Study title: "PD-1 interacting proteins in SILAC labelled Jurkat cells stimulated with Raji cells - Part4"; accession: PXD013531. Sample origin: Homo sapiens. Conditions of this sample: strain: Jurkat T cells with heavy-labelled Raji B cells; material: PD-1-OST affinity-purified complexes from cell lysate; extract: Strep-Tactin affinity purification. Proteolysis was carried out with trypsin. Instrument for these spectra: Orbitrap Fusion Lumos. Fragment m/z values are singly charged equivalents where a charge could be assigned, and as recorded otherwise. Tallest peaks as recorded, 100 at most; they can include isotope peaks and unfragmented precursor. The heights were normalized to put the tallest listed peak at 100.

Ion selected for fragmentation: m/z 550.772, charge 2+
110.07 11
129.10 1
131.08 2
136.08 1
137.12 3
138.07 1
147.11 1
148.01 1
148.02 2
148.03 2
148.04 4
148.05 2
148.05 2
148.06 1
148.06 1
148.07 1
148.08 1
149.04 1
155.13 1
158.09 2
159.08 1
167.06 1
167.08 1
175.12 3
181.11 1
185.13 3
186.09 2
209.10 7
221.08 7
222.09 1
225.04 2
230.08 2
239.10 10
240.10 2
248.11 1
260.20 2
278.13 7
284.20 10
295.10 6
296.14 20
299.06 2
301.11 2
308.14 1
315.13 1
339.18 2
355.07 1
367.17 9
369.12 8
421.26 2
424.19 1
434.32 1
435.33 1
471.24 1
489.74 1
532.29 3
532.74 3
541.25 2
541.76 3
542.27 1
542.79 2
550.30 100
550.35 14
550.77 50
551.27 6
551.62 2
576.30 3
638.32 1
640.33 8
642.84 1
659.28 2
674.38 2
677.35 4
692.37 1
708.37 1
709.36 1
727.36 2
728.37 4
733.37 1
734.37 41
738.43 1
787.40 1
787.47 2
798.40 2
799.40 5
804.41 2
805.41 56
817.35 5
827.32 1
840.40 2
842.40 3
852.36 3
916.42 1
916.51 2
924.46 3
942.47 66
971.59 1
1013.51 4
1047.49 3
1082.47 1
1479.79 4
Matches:
#1 SAHAGTYEVR[Label:13C(6)15N(4)], almost certain
Bonds covered: 8 of 9 | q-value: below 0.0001 | Protein: Translocon-associated protein subunit delta (SSR4, P51571) | Position in protein: 96-105 | Protein's organism: Homo sapiens | Neutral mass: 1099.529 Da | Residues the ladder does not order: Y7-E8
Annotated peaks: 110.07 is immonium H, 131.08 is a2, 136.08 is immonium Y, 159.08 is b2, 181.11 is int AH-CO, 185.13 is y1, 209.10 is int AH, 278.13 is b3-H2O, 284.20 is y2, 296.14 is b3, 339.18 is y5(2+), 367.17 is b4, 424.19 is b5, 541.76 is precursor-H2O(2+), 550.77 is precursor(2+), 576.30 is y4, 677.35 is y5, 734.37 is y6, 787.40 is y7-H2O, 805.41 is y7, 817.35 is b8, 916.42 is b9, 924.46 is y8-H2O, 942.47 is y8, 1013.51 is y9